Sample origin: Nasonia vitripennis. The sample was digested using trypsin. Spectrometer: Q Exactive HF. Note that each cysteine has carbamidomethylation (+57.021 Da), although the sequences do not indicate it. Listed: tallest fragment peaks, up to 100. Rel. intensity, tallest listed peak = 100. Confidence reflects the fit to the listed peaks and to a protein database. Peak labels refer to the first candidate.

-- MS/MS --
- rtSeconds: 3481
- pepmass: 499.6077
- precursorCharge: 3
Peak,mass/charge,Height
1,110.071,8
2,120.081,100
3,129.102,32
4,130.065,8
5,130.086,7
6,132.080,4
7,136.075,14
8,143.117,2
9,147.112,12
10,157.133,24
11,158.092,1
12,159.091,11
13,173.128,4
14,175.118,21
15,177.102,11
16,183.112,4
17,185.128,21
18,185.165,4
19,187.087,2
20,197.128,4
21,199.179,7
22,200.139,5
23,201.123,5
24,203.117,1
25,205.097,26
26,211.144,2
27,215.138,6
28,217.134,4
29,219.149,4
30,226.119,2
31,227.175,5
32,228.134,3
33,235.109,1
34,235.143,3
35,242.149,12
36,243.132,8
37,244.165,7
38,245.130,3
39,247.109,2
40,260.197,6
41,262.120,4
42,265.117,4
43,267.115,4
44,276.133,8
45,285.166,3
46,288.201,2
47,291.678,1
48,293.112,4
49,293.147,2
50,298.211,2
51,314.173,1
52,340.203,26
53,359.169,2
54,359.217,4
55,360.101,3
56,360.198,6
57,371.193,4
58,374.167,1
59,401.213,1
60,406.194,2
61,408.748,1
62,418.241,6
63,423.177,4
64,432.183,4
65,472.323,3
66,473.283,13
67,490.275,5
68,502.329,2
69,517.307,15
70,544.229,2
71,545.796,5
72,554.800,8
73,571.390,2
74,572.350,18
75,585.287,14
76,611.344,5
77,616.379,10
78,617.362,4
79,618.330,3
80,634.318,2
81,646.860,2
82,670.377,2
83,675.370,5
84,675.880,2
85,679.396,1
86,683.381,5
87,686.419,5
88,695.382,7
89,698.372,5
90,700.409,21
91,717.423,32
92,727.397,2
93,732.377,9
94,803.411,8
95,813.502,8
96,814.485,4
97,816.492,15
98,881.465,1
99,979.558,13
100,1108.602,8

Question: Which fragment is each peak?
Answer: 175.12 -> y1, 418.24 -> y3, 517.31 -> y4, 616.38 -> y5, 717.42 -> y6, 359.22 -> y6++, 816.49 -> y7, 408.75 -> y7++, 979.56 -> y8, 490.28 -> y8++, 1108.60 -> y9, 554.80 -> y9++, 611.34 -> y10++, 646.86 -> y11++, 675.37 -> y12++, 205.10 -> b2, 276.13 -> b3, 158.09 -> y1-NH3, 401.21 -> y3-NH3, 700.41 -> y6-NH3, 545.80 -> y9-H2O++, 187.09 -> b2-H2O, 177.10 -> a2, 173.13 -> internal VT-CO, 183.11 -> internal VT-H2O, 201.12 -> internal VT, 215.14 -> internal IE-CO, 242.15 -> internal GAI, 243.13 -> internal IE, 265.12 -> internal EY-CO, 293.11 -> internal EY, 314.17 -> internal AIE, 371.19 -> internal GAIE, 406.19 -> internal IEY, 120.08 -> F immonium, 136.08 -> Y immonium

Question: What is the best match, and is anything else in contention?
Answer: FGAIEYVTVVKDR [secure, 99%]
Likely also present: ALIQVLANR, charge 2, m/z 499.31; its peaks: 185.13 -> b2, 298.21 -> b3, 360.20 -> y3, 473.28 -> y4, 572.35 -> y5